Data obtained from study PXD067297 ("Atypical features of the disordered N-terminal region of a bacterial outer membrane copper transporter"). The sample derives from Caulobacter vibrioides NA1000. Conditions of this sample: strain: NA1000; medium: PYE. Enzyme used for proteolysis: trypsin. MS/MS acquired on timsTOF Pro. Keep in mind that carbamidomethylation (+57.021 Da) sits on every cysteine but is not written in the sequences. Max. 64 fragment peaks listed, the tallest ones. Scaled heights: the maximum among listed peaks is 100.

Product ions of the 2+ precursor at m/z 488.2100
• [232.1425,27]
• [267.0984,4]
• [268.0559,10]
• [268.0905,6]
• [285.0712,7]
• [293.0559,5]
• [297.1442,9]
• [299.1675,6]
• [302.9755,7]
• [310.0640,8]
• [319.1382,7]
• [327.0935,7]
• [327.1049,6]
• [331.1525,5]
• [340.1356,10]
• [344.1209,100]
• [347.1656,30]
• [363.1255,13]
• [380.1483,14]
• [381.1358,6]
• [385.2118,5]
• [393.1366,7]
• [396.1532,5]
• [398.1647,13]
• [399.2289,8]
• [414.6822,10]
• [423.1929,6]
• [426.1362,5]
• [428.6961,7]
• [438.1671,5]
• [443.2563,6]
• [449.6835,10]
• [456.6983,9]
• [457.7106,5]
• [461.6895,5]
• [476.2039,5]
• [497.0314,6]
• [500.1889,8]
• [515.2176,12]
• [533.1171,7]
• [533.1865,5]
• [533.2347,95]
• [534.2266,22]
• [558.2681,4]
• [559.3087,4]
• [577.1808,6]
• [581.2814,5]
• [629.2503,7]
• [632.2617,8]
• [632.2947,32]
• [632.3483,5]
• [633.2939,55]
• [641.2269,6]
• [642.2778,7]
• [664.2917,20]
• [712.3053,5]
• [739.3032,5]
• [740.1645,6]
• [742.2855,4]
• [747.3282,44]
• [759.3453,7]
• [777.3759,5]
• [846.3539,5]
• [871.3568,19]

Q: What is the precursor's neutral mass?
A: Using (m/z − 1.00728) × 2, the mass is 974.405 Da.

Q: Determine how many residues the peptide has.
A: Number of residues: 9.

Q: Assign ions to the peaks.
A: y(2)+ 232.1425 | y(3)+ 347.1656 | y(4)+ 476.2039 | y(5)+ 533.2347 | y(6)+ 632.2947 | y(7)+ 747.3282 | b(3)+ 344.1209 | b(6)+ 629.2503 | y(5)-H2O+ 515.2176 | b(3)-NH3+ 327.0935

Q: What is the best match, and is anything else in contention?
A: NNDVGEN[Deamidated]GR
Probability correct: 99%

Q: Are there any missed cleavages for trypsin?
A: Count: 0.

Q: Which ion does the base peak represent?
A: Peak m/z 344.1209 -> b(3)+: the first 3 residues (NND), charge 1+.

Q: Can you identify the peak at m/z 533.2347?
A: Ion: y(5)+. m/z: 533.2347. Corresponds to the last 5 residues (GENGR), charge 1+.